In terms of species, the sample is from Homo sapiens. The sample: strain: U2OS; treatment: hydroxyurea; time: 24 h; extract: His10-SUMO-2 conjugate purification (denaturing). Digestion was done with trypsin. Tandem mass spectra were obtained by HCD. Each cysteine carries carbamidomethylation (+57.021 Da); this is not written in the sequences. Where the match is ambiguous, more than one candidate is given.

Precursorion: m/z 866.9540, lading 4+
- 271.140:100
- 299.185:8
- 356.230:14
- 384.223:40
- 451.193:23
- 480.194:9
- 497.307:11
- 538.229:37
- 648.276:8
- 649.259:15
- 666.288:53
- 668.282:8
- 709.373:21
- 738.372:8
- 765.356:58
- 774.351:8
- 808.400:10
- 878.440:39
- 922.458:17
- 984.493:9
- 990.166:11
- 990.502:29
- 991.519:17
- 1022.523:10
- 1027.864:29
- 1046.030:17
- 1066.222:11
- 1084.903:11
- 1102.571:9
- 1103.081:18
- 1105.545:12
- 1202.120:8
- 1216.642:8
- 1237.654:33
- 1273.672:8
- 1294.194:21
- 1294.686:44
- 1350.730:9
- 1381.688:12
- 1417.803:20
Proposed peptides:
1. (carb)-GLGILTTMTVLLHEVPHEVGDFAILVQSGCSK, 0.90
Modified residues: carbamylation on the N-terminus
Elemental formula: C153H250N40O47S2
Precursor error: +0.7 ppm
Cleavages seen: 12 of 31
From protein: Zinc transporter SLC39A7 (SLC39A7, Q92504)
Species: Homo sapiens
Observed mass: 3463.787 Da
Residues whose order the peaks leave open: G1-G3, T6-V15, P16-V19, G20-F22, G29-K32
Marked peaks: 271.140 -> b_3 | 356.230 -> a_4 | 384.223 -> b_4 | 451.193 -> y_4 | 497.307 -> b_5 | 538.229 -> y_5 | 648.276 -> y_6-H2O | 649.259 -> y_6-NH3 | 666.288 -> y_6 | 765.356 -> y_7 | 878.440 -> y_8 | 922.458 -> y_17^2 | 990.166 -> y_27^3 | 990.502 -> y_27^3 iso1 | 991.519 -> y_9 | 1027.864 -> y_28^3 | 1202.120 -> b_22^2 | 1237.654 -> b_23^2 | 1294.194 -> b_24^2 | 1294.686 -> b_24^2 iso1 | 1350.730 -> b_25^2 | 1381.688 -> y_13